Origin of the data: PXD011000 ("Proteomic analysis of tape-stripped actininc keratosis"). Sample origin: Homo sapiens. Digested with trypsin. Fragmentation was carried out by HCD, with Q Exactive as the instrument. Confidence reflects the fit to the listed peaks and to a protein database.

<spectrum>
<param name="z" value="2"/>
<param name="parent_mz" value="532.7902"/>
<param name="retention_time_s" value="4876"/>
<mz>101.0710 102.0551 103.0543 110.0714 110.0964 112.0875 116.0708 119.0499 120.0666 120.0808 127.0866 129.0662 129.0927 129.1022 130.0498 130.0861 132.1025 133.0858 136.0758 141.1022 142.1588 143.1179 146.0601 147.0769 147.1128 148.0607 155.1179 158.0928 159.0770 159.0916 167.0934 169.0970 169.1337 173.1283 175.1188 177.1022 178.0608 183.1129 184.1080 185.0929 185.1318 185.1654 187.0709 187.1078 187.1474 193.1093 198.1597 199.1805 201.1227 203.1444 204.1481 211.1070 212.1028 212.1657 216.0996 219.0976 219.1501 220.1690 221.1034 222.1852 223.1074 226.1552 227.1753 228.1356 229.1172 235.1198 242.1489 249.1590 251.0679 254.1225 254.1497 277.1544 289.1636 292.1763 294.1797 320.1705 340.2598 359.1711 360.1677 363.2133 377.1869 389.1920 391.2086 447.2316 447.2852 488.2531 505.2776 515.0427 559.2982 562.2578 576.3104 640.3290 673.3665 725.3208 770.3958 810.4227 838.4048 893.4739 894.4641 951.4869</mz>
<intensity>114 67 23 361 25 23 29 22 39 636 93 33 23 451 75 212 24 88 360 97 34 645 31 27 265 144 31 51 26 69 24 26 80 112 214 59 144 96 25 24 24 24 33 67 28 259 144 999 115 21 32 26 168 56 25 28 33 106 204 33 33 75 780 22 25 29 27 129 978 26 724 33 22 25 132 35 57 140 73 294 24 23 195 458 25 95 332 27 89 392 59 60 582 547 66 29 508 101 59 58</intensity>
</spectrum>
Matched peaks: 175.1188 y1, 289.1636 y2, 447.2316 y4, 562.2578 y5, 725.3208 y6, 838.4048 y7, 951.4869 y8, 227.1753 b2, 340.2598 b3, 158.0928 y1-NH3, 359.1711 y3-NH3, 199.1805 a2, 112.0875 immonium R-NH3, 136.0758 immonium Y
Top hit: LLIYDASNR
Certainty: 99%
Elemental formula: C47H77N13O15; Monoisotopic mass: 1063.5662 Da; Cleavages seen: 7 of 8; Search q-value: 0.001; Residues the ladder does not order: A6-S7